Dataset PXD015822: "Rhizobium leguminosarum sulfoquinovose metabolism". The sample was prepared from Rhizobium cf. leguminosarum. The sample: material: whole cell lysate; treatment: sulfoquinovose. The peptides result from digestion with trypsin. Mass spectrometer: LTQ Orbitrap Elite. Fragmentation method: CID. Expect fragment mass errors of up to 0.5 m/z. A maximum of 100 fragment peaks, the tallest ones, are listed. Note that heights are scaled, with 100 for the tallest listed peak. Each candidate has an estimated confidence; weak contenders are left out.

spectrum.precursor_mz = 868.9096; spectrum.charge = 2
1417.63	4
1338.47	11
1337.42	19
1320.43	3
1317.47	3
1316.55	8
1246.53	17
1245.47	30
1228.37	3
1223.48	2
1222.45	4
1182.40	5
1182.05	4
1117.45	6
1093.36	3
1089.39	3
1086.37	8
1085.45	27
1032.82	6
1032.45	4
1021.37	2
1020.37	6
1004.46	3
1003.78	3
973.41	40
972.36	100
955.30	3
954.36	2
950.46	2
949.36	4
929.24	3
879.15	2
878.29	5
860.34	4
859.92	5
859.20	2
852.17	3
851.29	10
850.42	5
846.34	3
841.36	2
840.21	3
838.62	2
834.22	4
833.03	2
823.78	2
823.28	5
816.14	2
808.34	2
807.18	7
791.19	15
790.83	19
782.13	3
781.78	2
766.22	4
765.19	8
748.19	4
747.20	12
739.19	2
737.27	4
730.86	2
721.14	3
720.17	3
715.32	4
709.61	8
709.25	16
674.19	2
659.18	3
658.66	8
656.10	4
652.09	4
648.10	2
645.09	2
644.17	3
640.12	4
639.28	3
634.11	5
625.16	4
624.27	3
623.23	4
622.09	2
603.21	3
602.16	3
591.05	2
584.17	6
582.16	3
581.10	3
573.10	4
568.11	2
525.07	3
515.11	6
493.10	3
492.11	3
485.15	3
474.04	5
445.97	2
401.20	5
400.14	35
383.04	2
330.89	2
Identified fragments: y3 at 400.14, y4 at 515.11, y5 at 644.17, y6 at 715.32, y8 at 972.36, y9 at 1085.45, y10 at 1245.47, y11 at 1316.55, y12 at 1417.63, y12++ at 709.25, y13++ at 790.83, b5 at 492.11, b6 at 652.09, b7 at 765.19, b10 at 1093.36, b11 at 1222.45, b12 at 1337.42, y8-H2O at 954.36, y8-NH3 at 955.30, b5-H2O at 474.04, b6-H2O at 634.11, b7-H2O at 747.20, a7 at 737.27, y3 M+1 at 401.20, b7-H2O M+1 at 748.19, b7 M+1 at 766.22, y8 M+1 at 973.41, y9 M+1 at 1086.37, b11 M+1 at 1223.48, y10 M+1 at 1246.53, y11 M+1 at 1317.47, b12 M+1 at 1338.47
Potential peptides: {"GVYTAC(cam)LPC(cam)AEDPKR": 0.99}
Calculated mass: 1735.8022 Da
Error: +1.4 ppm
Intensity explained: 63%
Cleavages seen: 10 of 14
Measured neutral mass: 1735.805 Da